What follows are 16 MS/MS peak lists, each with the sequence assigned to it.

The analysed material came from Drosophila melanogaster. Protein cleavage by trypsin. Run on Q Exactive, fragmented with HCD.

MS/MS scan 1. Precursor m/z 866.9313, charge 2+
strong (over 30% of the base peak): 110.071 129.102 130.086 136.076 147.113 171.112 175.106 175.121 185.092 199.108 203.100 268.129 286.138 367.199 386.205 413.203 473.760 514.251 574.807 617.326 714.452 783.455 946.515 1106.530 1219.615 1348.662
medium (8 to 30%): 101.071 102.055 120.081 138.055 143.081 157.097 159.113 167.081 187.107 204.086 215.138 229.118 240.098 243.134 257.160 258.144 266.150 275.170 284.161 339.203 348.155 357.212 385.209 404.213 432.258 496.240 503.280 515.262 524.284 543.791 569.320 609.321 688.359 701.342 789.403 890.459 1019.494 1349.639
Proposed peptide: TPSVELSETTANVEQK - 0.99
Peak assignments: 147.113 y1 | 275.170 y2 | 404.213 y3 | 503.280 y4 | 617.326 y5 | 688.359 y6 | 789.403 y7 | 890.459 y8 | 1019.494 y9 | 1106.530 y10 | 1219.615 y11 | 1348.662 y12 | 199.108 b2 | 286.138 b3 | 385.209 b4 | 514.251 b5 | 129.102 y1-H2O | 130.086 y1-NH3 | 257.160 y2-H2O | 386.205 y3-H2O | 268.129 b3-H2O | 367.199 b4-H2O | 496.240 b5-H2O | 609.321 b6-H2O | 171.112 a2 | 258.144 a3 | 357.212 a4 | 157.097 internal PS-CO | 159.113 internal SV-CO | 167.081 internal PS-H2O | 175.106 internal TT-CO | 185.092 internal PS | 187.107 internal SV | 203.100 internal TT | 215.138 internal EL-CO | 229.118 internal VE | 243.134 internal EL | 266.150 internal PSV-H2O | 284.161 internal PSV | 413.203 internal PSVE | 101.071 Imm-Q | 102.055 Imm-E

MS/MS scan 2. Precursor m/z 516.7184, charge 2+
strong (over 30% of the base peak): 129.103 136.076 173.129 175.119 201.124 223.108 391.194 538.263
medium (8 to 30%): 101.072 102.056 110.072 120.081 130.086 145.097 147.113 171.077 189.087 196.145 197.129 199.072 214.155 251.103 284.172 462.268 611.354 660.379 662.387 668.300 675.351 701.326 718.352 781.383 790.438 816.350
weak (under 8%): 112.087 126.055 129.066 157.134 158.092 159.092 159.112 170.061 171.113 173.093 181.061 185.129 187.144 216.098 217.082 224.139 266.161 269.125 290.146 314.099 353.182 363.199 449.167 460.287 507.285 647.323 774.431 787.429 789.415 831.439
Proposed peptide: ESDYFTDR - 0.99
Peak assignments: 175.119 y1 | 290.146 y2 | 391.194 y3 | 538.263 y4 | 701.326 y5 | 816.350 y6 | 217.082 b2 | 158.092 y1-NH3 | 199.072 b2-H2O | 314.099 b3-H2O | 102.056 a1 | 189.087 a2 | 112.087 Imm-R-NH3 | 120.081 Imm-F | 136.076 Imm-Y

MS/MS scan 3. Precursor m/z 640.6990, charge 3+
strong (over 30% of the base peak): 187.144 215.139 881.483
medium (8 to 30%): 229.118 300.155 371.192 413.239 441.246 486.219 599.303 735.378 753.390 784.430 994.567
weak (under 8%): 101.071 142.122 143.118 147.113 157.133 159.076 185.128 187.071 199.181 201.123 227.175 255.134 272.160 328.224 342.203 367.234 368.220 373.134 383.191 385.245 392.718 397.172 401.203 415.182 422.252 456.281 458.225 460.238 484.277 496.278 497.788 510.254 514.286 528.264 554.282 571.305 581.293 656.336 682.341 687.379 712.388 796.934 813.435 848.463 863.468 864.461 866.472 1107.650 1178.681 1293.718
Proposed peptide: TLIDALDAILPPARPTDK - 0.99
Peak assignments: 147.113 y1 | 460.238 y4 | 687.379 y6 | 784.430 y7 | 392.718 y7++ | 881.483 y8 | 441.246 y8++ | 994.567 y9 | 497.788 y9++ | 1107.650 y10 | 1178.681 y11 | 1293.718 y12 | 796.934 y15++ | 215.139 b2 | 328.224 b3 | 514.286 b5 | 813.435 b8 | 863.468 y8-H2O | 864.461 y8-NH3 | 496.278 b5-H2O | 187.144 a2 | 157.133 internal AL-CO | 159.076 internal DA-CO | 185.128 internal AL | 187.071 internal DA | 199.181 internal LI-CO | 201.123 internal ID-CO | 227.175 internal LI | 229.118 internal ID | 300.155 internal IDA | 342.203 internal LID | 371.192 internal ALDA | 413.239 internal LIDA | 415.182 internal DALD | 422.252 internal PPAR

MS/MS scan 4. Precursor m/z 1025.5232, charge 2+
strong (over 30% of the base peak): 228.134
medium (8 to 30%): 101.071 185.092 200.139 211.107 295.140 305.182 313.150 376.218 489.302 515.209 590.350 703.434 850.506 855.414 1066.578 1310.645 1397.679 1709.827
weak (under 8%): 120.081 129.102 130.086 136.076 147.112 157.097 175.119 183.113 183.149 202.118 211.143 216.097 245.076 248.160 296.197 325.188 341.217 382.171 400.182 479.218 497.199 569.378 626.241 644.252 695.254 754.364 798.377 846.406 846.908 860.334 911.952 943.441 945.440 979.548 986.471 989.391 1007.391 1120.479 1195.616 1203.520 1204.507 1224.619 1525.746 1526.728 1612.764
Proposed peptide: INIPSQSDESEFITIAGTK - 0.99
Peak assignments: 147.112 y1 | 248.160 y2 | 305.182 y3 | 376.218 y4 | 489.302 y5 | 590.350 y6 | 703.434 y7 | 850.506 y8 | 979.548 y9 | 1066.578 y10 | 1195.616 y11 | 1310.645 y12 | 1397.679 y13 | 1525.746 y14 | 1612.764 y15 | 1709.827 y16 | 911.952 y17++ | 228.134 b2 | 341.217 b3 | 855.414 b8 | 129.102 y1-H2O | 130.086 y1-NH3 | 754.364 y14-H2O++ | 798.377 y15-NH3++ | 846.406 y16-H2O++ | 846.908 y16-NH3++ | 211.107 b2-NH3 | 200.139 a2 | 157.097 internal PS-CO | 183.149 internal IP-CO | 185.092 internal PS | 211.143 internal IP | 216.097 internal SQ | 245.076 internal DE | 295.140 internal PSQ-H2O | 313.150 internal PSQ | 325.188 internal NIP | 400.182 internal PSQS | 515.209 internal PSQSD | 644.252 internal PSQSDE | 101.071 Imm-Q | 120.081 Imm-F

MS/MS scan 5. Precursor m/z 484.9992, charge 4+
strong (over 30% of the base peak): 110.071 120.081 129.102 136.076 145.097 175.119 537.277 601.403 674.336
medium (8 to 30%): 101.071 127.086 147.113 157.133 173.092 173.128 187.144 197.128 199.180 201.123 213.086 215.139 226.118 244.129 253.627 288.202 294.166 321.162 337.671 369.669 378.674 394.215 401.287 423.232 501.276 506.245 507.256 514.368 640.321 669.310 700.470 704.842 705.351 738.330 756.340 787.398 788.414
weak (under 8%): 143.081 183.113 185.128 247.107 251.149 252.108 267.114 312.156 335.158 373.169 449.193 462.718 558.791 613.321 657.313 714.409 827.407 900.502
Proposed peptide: TALDKEYDTLLHNFTR - 0.99
Peak assignments: 175.119 y1 | 423.232 y3 | 537.277 y4 | 674.336 y5 | 337.671 y5++ | 394.215 y6++ | 900.502 y7 | 501.276 y8++ | 558.791 y9++ | 640.321 y10++ | 704.842 y11++ | 173.092 b2 | 657.313 y5-NH3 | 321.162 b6-NH3++ | 145.097 a2 | 157.133 internal AL-CO | 185.128 internal AL | 187.144 internal TL-CO | 197.128 internal TL-H2O | 215.139 internal TL | 244.129 internal DK | 251.149 internal LH | 252.108 internal HN | 373.169 internal DKE | 110.071 Imm-H | 120.081 Imm-F | 136.076 Imm-Y

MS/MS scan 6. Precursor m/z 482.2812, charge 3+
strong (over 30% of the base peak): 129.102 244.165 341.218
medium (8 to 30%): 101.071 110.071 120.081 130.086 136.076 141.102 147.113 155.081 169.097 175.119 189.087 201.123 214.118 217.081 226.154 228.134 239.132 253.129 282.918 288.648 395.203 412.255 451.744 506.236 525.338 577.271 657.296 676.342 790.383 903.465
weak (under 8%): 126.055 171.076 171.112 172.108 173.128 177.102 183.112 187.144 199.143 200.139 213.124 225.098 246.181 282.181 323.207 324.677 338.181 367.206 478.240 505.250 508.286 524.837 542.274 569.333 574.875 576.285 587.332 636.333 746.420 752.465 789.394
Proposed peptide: QAVSHAVNLLAPPK - 0.90
Peak assignments: 147.113 y1 | 244.165 y2 | 341.218 y3 | 171.112 y3++ | 412.255 y4 | 525.338 y5 | 752.465 y7 | 129.102 y1-H2O | 130.086 y1-NH3 | 226.154 y2-H2O | 323.207 y3-H2O | 505.250 b5-H2O | 506.236 b5-NH3 | 253.129 b5-H2O++ | 576.285 b6-H2O | 577.271 b6-NH3 | 288.648 b6-H2O++ | 676.342 b7-NH3 | 338.181 b7-H2O++ | 789.394 b8-H2O | 790.383 b8-NH3 | 395.203 b8-H2O++ | 903.465 b9-NH3 | 451.744 b9-H2O++ | 508.286 b10-H2O++ | 101.071 a1 | 172.108 a2 | 141.102 internal AP-CO | 169.097 internal AP | 200.139 internal NL-CO | 214.118 internal VN | 225.098 internal SH | 228.134 internal NL | 282.181 internal LAP | 110.071 Imm-H

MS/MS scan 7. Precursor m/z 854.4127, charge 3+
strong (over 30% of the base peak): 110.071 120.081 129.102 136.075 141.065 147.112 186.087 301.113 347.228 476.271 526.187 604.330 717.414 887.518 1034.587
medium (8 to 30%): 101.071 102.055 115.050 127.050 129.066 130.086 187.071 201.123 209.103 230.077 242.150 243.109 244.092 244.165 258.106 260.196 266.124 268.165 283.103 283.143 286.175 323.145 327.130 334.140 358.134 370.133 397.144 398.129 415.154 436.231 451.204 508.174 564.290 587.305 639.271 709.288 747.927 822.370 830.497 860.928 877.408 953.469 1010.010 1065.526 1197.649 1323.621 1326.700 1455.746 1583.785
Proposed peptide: GGADNQLNAHQEEYFGLLQESIK - 0.99
Peak assignments: 147.112 y1 | 260.196 y2 | 347.228 y3 | 476.271 y4 | 604.330 y5 | 717.414 y6 | 830.497 y7 | 887.518 y8 | 1034.587 y9 | 1197.649 y10 | 1326.700 y11 | 1455.746 y12 | 1583.785 y13 | 860.928 y14++ | 953.469 y16++ | 1010.010 y17++ | 115.050 b2 | 186.087 b3 | 301.113 b4 | 415.154 b5 | 129.102 y1-H2O | 130.086 y1-NH3 | 587.305 y5-NH3 | 1065.526 y18-NH3++ | 283.103 b4-H2O | 397.144 b5-H2O | 398.129 b5-NH3 | 526.187 b6-NH3 | 639.271 b7-NH3 | 129.066 internal GA | 187.071 internal AD | 201.123 internal SI | 209.103 internal AH | 230.077 internal DN | 242.150 internal QL | 243.109 internal NQ | 244.092 internal GAD | 258.106 internal QE | 266.124 internal HQ | 323.145 internal NAH | 358.134 internal DNQ | 436.231 internal LNAH | 451.204 internal NAHQ | 101.071 Imm-Q | 102.055 Imm-E | 110.071 Imm-H | 120.081 Imm-F | 136.075 Imm-Y

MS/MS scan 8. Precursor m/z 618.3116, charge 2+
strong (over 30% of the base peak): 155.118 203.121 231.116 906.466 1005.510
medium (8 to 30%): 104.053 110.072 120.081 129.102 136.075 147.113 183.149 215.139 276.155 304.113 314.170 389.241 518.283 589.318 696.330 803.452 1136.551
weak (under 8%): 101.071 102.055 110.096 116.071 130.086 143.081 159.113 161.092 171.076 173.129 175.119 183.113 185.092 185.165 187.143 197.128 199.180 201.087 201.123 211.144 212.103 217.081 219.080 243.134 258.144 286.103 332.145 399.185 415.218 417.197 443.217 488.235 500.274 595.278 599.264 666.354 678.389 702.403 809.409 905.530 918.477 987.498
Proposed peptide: VMSDTIAELEK - 0.99
Peak assignments: 147.113 y1 | 276.155 y2 | 389.241 y3 | 518.283 y4 | 589.318 y5 | 702.403 y6 | 803.452 y7 | 918.477 y8 | 1005.510 y9 | 1136.551 y10 | 231.116 b2 | 129.102 y1-H2O | 130.086 y1-NH3 | 258.144 y2-H2O | 500.274 y4-H2O | 987.498 y9-H2O | 203.121 a2 | 187.143 internal TI-CO | 197.128 internal TI-H2O | 201.087 internal AE | 215.139 internal TI | 217.081 internal DT | 219.080 internal MS | 243.134 internal EL | 286.103 internal SDT-H2O | 304.113 internal SDT | 314.170 internal IAE | 415.218 internal TIAE | 417.197 internal SDTI | 443.217 internal AELE | 102.055 Imm-E | 104.053 Imm-M

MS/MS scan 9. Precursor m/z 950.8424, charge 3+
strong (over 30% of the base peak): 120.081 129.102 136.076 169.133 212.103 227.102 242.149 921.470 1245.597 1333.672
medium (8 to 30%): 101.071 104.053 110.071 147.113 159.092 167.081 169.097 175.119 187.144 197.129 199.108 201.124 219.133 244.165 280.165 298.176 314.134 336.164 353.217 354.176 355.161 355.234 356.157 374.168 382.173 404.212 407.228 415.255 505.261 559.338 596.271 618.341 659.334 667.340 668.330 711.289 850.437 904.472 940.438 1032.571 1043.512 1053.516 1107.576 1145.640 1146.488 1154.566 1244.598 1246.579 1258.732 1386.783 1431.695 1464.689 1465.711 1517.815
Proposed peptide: LKPVPNPATNLLQMPESVATMLTAADK - 0.90
Peak assignments: 147.113 y1 | 404.212 y4 | 505.261 y5 | 618.341 y6 | 850.437 y8 | 921.470 y9 | 1107.576 y11 | 1333.672 y13 | 667.340 y13++ | 1464.689 y14 | 1032.571 b10 | 1258.732 b12 | 1386.783 b13 | 129.102 y1-H2O | 314.134 internal PES | 355.234 internal LLQ | 101.071 Imm-Q | 104.053 Imm-M

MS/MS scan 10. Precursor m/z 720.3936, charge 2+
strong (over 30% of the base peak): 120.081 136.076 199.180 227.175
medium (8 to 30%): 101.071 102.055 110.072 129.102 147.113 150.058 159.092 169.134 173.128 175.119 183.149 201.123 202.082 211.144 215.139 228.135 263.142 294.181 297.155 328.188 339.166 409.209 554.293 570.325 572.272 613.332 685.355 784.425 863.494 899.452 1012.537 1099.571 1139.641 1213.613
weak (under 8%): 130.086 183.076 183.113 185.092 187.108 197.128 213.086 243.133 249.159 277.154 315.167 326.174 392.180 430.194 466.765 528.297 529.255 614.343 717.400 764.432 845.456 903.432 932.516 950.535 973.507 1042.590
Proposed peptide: LLNSLDVIYDFK - 0.99
Peak assignments: 147.113 y1 | 294.181 y2 | 409.209 y3 | 572.272 y4 | 685.355 y5 | 784.425 y6 | 899.452 y7 | 1012.537 y8 | 1099.571 y9 | 1213.613 y10 | 227.175 b2 | 129.102 y1-H2O | 130.086 y1-NH3 | 277.154 y2-NH3 | 392.180 y3-NH3 | 199.180 a2 | 173.128 internal SL-CO | 183.113 internal SL-H2O | 201.123 internal SL | 202.082 internal NS | 228.135 internal LN | 297.155 internal LNS-H2O | 315.167 internal LNS | 328.188 internal LDV | 430.194 internal NSLD | 120.081 Imm-F | 136.076 Imm-Y

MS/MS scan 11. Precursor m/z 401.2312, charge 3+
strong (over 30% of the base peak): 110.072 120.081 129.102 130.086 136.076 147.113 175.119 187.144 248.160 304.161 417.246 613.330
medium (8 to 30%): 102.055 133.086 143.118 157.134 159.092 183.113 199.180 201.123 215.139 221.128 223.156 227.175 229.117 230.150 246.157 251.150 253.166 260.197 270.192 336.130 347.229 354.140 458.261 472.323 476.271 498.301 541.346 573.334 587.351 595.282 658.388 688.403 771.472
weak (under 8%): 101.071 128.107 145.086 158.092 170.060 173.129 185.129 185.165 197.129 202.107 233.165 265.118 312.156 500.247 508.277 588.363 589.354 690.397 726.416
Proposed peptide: IRVEDIEVTK - 0.99
Peak assignments: 147.113 y1 | 248.160 y2 | 347.229 y3 | 476.271 y4 | 589.354 y5 | 270.192 b2 | 498.301 b4 | 613.330 b5 | 726.416 b6 | 129.102 y1-H2O | 130.086 y1-NH3 | 230.150 y2-H2O | 458.261 y4-H2O | 253.166 b2-NH3 | 500.247 internal RVED | 102.055 Imm-E

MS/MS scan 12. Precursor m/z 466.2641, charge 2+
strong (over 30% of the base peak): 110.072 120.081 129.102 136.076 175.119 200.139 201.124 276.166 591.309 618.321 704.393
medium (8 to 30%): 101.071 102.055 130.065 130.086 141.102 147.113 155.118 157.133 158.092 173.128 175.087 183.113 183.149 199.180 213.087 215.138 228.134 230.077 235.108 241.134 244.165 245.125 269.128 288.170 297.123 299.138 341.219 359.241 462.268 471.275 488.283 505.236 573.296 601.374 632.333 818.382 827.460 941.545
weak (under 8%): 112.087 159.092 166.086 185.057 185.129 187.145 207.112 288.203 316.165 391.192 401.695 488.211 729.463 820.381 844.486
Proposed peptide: NLIESISR - 0.99
Peak assignments: 175.119 y1 | 462.268 y4 | 591.309 y5 | 704.393 y6 | 228.134 b2 | 341.219 b3 | 158.092 y1-NH3 | 245.125 y2-NH3 | 573.296 y5-H2O | 200.139 a2 | 102.055 Imm-E | 112.087 Imm-R-NH3

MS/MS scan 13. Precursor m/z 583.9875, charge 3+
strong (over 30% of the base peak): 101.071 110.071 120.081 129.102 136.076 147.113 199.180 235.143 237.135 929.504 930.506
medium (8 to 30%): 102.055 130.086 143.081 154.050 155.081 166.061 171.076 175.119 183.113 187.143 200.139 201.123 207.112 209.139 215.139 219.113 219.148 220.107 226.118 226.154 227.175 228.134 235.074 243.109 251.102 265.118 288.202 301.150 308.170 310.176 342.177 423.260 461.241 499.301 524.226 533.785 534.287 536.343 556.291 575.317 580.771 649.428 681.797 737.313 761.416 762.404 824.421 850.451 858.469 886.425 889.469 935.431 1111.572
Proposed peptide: LLNQVAPKEEEPVQR - 0.90
Peak assignments: 175.119 y1 | 499.301 y4 | 886.425 y7 | 1111.572 y9 | 556.291 y9++ | 227.175 b2 | 199.180 a2 | 101.071 Imm-Q | 102.055 Imm-E

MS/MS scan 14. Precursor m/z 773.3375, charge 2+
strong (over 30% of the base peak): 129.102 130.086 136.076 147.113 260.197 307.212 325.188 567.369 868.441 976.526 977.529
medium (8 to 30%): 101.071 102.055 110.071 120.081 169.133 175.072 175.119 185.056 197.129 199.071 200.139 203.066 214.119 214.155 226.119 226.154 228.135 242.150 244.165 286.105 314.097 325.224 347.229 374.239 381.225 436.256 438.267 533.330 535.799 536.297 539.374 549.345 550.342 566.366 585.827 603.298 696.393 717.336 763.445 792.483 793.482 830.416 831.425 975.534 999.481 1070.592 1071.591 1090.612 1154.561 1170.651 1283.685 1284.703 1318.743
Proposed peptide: DSETNMGDYSVSLK - 0.99
Peak assignments: 147.113 y1 | 260.197 y2 | 347.229 y3 | 533.330 y5 | 696.393 y6 | 868.441 y8 | 999.481 y9 | 203.066 b2 | 129.102 y1-H2O | 130.086 y1-NH3 | 185.056 b2-H2O | 314.097 b3-H2O | 175.072 a2 | 102.055 Imm-E | 136.076 Imm-Y

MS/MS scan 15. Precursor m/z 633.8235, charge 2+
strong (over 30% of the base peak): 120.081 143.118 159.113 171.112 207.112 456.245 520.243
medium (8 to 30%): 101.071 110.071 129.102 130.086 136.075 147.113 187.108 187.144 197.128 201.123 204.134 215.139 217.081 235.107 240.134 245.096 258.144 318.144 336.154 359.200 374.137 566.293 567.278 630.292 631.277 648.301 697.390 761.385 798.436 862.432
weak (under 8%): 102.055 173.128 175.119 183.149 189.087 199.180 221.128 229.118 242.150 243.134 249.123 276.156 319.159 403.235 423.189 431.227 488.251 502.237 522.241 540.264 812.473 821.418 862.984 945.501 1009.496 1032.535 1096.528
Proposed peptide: GLSFTIQPM[+15.9949]EK - 0.99
Peak assignments: 147.113 y1 | 276.156 y2 | 423.189 y3 | 520.243 y4 | 648.301 y5 | 761.385 y6 | 862.432 y7 | 1009.496 y8 | 1096.528 y9 | 171.112 b2 | 258.144 b3 | 129.102 y1-H2O | 130.086 y1-NH3 | 456.245 y4-CH4SO | 502.237 y4-H2O | 630.292 y5-H2O | 631.277 y5-NH3 | 697.390 y6-CH4SO | 798.436 y7-CH4SO | 945.501 y8-CH4SO | 1032.535 y9-CH4SO | 240.134 b3-H2O | 488.251 b5-H2O | 143.118 a2 | 173.128 internal LS-CO | 187.144 internal TI-CO | 197.128 internal TI-H2O | 201.123 internal LS | 207.112 internal SF-CO | 215.139 internal TI | 221.128 internal FT-CO | 235.107 internal SF | 242.150 internal IQ | 245.096 internal PM[+15.9949] | 249.123 internal FT | 318.144 internal SFT-H2O | 336.154 internal SFT | 374.137 internal PM[+15.9949]E | 101.071 Imm-Q | 102.055 Imm-E | 120.081 Imm-F

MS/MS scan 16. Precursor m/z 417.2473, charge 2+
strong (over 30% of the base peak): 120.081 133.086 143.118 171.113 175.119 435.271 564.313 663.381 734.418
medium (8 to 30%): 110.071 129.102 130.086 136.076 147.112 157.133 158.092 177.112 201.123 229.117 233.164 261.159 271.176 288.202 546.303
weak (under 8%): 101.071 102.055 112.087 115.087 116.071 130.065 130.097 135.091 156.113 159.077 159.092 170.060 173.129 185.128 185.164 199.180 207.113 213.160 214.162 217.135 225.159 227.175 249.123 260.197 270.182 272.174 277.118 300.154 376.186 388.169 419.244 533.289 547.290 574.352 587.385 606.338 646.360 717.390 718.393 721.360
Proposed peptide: VAVEFLR - 0.99
Peak assignments: 175.119 y1 | 288.202 y2 | 435.271 y3 | 564.313 y4 | 663.381 y5 | 734.418 y6 | 171.113 b2 | 270.182 b3 | 158.092 y1-NH3 | 271.176 y2-NH3 | 546.303 y4-H2O | 547.290 y4-NH3 | 646.360 y5-NH3 | 717.390 y6-NH3 | 143.118 a2 | 201.123 internal VE-CO | 229.117 internal VE | 233.164 internal FL-CO | 249.123 internal EF-CO | 261.159 internal FL | 277.118 internal EF | 300.154 internal AVE | 376.186 internal VEF | 102.055 Imm-E | 112.087 Imm-R-NH3 | 120.081 Imm-F